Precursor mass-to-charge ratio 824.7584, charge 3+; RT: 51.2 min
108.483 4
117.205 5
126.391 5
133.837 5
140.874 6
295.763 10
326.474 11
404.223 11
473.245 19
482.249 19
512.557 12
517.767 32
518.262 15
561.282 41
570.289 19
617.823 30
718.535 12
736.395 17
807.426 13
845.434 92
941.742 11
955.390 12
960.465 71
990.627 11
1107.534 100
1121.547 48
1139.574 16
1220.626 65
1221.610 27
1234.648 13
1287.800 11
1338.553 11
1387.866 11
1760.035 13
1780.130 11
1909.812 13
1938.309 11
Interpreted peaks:
- y10, 1107.534
- y8, 845.434
- y9, 960.465
- y11, 1220.626
- b12-H2O, 1121.547
- b12-H2O^2+, 561.282
- b11-H2O^2+, 517.767
- b13-H2O^2+, 617.823
- b10-H2O^2+, 482.249
- b12^2+, 570.289
- b7, 736.395
- b12, 1139.574
- b13-H2O, 1234.648
- b8, 807.426
- b8^2+, 404.223
What it could be:
* GHEVTVLASSASILFDPNDASTLK (prob. 0.90)
PTMs: none
Precursor error: -0.4 ppm
Bonds covered: 7 of 23

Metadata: Sample conditions: run type: standard. Fragmentation technique: HCD. Source: synthetic peptides.